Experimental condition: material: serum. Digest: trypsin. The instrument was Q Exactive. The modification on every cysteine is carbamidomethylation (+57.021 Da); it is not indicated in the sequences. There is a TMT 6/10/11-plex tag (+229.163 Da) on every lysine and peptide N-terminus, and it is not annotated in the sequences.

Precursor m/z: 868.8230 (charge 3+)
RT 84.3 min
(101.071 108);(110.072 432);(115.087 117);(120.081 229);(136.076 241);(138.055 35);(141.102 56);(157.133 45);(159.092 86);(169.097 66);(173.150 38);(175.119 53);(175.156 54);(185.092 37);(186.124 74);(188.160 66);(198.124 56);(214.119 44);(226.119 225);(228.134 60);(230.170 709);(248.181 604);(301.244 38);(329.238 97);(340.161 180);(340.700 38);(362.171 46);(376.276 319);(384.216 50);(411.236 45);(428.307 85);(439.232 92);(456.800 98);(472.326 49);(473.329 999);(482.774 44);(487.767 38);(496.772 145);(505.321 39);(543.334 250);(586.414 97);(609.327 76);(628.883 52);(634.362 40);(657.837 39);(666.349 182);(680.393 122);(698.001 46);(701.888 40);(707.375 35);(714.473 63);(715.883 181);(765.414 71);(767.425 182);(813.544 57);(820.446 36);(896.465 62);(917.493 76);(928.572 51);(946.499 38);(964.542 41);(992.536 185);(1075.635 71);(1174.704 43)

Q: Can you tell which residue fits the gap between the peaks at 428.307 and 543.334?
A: Spacing 115.027 -> asparagine (N) with deamidation, residue mass 115.027.

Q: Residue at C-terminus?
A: Residue: lysine (K).

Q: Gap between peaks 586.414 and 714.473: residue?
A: With a residue mass of 128.059, glutamine (Q) matches the gap of 128.059.

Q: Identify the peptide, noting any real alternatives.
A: VVN(+0.98)HSPQPQNVVFDVQIPK - 99%

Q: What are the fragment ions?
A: 101.071 Imm-Q, 110.072 Imm-H, 120.081 Imm-F, 185.092 int(SP), 186.124 int(NV-CO), 198.124 int(PQ-CO), 214.119 int(NV), 226.119 int(PQ), 228.134 int(VQ), 230.170 whole tag, 301.244 a1, 329.238 b1, 340.161 int(PQN), 340.700 b4++, 362.171 int(VFD), 376.276 y1, 384.216 b5++, 428.307 b2, 439.232 int(PQNV), 473.329 y2, 487.767 b7-H2O++, 496.772 b7++, 543.334 b3, 586.414 y3, 609.327 b9++, 657.837 b10-NH3++, 666.349 b10++, 680.393 b4, 707.375 b11-NH3++, 714.473 y4, 715.883 b11++, 765.414 b12++, 767.425 b5, 813.544 y5, 896.465 b14++, 928.572 y6, 964.542 a7, 992.536 b7, 1075.635 y7, 1174.704 y8

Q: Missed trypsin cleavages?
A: None.

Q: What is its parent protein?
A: Inter-alpha-trypsin inhibitor heavy chain 2 (ITIH2, A0AAA9RW75), residues 167 to 185.